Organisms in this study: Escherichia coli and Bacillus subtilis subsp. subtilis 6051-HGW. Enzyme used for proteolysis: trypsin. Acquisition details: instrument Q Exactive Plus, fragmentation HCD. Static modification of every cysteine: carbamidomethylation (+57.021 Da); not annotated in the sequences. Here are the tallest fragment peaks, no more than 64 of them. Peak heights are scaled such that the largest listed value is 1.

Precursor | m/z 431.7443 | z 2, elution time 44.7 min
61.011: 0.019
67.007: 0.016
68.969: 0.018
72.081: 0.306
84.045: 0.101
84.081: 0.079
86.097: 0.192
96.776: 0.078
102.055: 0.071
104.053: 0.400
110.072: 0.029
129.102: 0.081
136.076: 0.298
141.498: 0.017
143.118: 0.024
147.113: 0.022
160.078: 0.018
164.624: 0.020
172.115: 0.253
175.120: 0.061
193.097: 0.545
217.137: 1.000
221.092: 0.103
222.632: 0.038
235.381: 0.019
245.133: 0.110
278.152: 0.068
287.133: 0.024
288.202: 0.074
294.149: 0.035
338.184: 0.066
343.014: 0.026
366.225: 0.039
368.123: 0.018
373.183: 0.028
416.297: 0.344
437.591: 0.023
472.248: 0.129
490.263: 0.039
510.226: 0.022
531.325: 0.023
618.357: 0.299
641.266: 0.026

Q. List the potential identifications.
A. MISDIRK
Confidence: 95%
Close rivals: none close

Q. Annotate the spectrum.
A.
147.113 y1
416.297 y3
531.325 y4
618.357 y5
366.225 y6²⁺
245.133 b2
129.102 y1-H2O
217.137 a2
472.248 int SDIR
84.081 imm(K-NH3)
86.097 imm(L/I)
104.053 imm(M)

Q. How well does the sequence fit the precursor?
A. By calculation the m/z is 431.7444, which means an error of -0.2 ppm.

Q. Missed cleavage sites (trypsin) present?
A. missed=1; after R6.

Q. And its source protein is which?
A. Ribosome-recycling factor (frr, P0A807, Escherichia coli), residues 1 to 7.